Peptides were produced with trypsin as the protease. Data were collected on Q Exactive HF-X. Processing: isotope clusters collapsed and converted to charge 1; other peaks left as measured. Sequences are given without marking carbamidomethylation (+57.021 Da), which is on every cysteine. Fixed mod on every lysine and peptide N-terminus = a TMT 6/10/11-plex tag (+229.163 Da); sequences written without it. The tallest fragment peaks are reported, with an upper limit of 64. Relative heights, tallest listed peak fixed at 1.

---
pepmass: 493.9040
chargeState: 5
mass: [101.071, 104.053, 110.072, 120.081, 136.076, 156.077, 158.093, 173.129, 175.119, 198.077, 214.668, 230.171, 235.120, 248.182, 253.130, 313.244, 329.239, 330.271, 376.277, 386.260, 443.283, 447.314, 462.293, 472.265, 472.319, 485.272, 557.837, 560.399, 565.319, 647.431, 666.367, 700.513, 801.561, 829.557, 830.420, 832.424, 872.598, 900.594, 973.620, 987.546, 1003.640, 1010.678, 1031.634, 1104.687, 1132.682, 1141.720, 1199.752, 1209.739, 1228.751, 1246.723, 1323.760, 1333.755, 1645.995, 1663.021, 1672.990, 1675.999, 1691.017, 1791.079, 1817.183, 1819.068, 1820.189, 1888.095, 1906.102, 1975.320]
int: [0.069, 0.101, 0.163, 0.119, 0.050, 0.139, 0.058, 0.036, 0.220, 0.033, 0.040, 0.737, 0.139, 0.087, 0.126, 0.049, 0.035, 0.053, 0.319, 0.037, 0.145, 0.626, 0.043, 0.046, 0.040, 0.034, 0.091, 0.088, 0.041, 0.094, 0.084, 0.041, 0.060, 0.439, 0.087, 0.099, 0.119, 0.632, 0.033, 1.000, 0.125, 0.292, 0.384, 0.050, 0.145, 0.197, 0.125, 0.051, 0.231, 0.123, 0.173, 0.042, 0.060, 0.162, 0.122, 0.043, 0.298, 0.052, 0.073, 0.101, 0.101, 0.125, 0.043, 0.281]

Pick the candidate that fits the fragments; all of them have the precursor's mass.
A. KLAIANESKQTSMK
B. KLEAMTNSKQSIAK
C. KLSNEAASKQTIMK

Option: B; peptide: KLEAMTNSKQSIAK.

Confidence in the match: very high
Fragment ions:
  101.071 imm. Q
  104.053 imm. M
  230.171 tag ion
  376.277 y1
  447.314 y2
  557.837 b6-H2O^2
  560.399 y3
  647.431 y4
  700.513 b2
  801.561 a3
  829.557 b3
  872.598 a4
  900.594 b4
  1003.640 a5
  1031.634 b5
  1104.687 a6
  1132.682 b6
  1246.723 b7
  1333.755 b8
  1663.021 a9
  1691.017 b9
  1791.079 a10
  1819.068 b10
  1888.095 b11-H2O
  1906.102 b11